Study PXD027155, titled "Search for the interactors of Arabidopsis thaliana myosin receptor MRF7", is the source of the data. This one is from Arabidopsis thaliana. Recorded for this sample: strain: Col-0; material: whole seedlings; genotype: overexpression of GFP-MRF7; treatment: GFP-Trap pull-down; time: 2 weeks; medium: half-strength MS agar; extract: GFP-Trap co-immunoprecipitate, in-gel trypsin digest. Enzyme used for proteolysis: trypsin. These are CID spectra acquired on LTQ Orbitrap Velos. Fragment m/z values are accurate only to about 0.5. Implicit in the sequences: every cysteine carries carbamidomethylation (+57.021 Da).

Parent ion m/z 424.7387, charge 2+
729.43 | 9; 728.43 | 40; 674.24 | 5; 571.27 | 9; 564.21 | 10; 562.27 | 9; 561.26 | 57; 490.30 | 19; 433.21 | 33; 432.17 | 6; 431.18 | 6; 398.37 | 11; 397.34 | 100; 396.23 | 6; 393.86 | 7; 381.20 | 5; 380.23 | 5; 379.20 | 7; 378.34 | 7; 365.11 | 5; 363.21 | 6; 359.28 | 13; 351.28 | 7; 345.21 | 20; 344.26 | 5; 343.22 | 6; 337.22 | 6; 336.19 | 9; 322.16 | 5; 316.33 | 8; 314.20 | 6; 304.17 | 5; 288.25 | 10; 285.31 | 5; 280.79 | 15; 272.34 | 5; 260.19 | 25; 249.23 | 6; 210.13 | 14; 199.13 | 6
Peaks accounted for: no assignments
Peptide call: no reliable match
Observed mass: 847.463 Da